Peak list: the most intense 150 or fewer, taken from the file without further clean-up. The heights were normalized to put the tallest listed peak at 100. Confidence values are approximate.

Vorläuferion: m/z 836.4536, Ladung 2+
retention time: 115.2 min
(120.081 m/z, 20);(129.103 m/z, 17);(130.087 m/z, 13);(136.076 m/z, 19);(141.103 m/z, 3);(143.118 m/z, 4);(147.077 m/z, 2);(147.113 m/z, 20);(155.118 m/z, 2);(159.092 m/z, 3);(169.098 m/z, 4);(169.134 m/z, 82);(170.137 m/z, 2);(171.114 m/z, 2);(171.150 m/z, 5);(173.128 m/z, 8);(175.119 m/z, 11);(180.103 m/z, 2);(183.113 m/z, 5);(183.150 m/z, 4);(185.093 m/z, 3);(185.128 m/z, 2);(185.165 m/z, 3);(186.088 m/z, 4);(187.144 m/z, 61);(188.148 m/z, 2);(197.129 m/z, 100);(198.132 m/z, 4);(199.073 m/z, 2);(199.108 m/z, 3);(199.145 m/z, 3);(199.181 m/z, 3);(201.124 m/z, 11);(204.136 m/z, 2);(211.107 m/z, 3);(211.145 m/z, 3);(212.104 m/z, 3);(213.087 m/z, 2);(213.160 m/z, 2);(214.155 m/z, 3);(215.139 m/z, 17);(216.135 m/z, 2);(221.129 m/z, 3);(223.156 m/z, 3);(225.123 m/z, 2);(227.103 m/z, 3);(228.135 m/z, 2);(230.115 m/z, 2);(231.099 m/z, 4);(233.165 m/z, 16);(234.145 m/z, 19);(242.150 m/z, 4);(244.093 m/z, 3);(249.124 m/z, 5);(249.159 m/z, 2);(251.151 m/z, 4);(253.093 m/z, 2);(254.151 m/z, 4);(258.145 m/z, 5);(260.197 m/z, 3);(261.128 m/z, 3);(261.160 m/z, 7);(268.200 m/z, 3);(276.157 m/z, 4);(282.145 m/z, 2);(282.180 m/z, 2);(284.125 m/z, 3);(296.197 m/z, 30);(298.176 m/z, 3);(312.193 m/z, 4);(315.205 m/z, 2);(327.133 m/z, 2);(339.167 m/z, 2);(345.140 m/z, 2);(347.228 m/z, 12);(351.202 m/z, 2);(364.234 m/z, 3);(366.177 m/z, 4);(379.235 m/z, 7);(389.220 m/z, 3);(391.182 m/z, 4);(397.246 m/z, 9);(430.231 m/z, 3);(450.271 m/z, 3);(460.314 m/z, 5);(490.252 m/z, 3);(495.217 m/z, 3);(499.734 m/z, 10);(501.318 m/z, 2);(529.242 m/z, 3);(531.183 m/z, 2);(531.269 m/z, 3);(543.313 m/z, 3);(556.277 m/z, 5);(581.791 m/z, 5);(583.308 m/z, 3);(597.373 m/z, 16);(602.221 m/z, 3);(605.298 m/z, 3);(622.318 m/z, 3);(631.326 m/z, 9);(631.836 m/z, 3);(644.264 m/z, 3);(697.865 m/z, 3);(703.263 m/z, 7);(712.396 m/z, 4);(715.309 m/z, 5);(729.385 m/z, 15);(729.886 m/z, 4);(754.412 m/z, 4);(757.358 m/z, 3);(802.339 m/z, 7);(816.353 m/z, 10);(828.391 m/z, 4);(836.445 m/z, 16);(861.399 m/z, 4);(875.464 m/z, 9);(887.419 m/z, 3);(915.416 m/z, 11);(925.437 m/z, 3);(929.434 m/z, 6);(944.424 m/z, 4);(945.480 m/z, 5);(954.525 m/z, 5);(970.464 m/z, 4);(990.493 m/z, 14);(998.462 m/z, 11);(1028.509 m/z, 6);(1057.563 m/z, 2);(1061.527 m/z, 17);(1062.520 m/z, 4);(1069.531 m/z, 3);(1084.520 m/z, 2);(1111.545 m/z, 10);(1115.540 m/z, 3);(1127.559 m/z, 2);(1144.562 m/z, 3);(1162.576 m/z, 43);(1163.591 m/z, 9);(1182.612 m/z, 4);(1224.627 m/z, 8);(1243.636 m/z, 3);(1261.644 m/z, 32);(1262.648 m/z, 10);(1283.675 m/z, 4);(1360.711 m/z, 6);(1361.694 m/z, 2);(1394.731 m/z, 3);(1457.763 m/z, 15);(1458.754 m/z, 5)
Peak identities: b2-H2O (197.129), a2 (187.144), y10 (1162.576), y11 (1261.644), internal PVV (296.197), y1 (147.113), imm Y (136.076), y2 (234.145), y1-H2O (129.103), y9 (1061.527), b2 (215.139), y5 (597.373), y13 (1457.763), y13(2+) (729.385), y8 (990.493), y1-NH3 (130.087), y3 (347.228), internal VT (201.124), y11 iso1 (1262.648), y7 (875.464), internal PVVT (397.246), y11(2+) (631.326), internal VT-CO (173.128), y12 (1360.711), y10(2+) (581.791), y13 iso1 (1458.754), internal VV-CO (171.150), internal VT-H2O (183.113), y4 (460.314), y6 (712.396), y13(2+) iso1 (729.886), internal DHI (366.177), b3 (312.193), internal IP-CO (183.150), internal HI (251.151), b2-H2O iso1 (198.132), y10-H2O (1144.562), internal HII (364.234), y11-H2O(2+) (622.318), y11-H2O (1243.636), internal HI-CO (223.156), internal IP (211.145), y9(2+) (531.269), internal PVVTAD (583.308), internal VV (199.145), internal YDHI (529.242), internal DYDH (531.183), internal DH (253.093), y2-H2O (216.135), a2 iso1 (188.148)
Peptide call: TIPVVTADYDHIISK (prob. 99%)
Theoretical neutral mass: 1670.8879 Da | Explained intensity: 55% | Bonds covered: 13 of 14 | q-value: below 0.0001 | Source protein: glutamate--tRNA ligase (ears-1, Q23315) | Location: 617-631 | Neutral mass: 1670.893 Da

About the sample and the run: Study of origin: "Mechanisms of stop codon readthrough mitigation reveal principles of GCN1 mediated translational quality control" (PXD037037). The study's record names Caenorhabditis elegans and Homo sapiens. Proteolysis was carried out with trypsin. For these measurements the instrument was Q Exactive HF and fragmentation was done by HCD.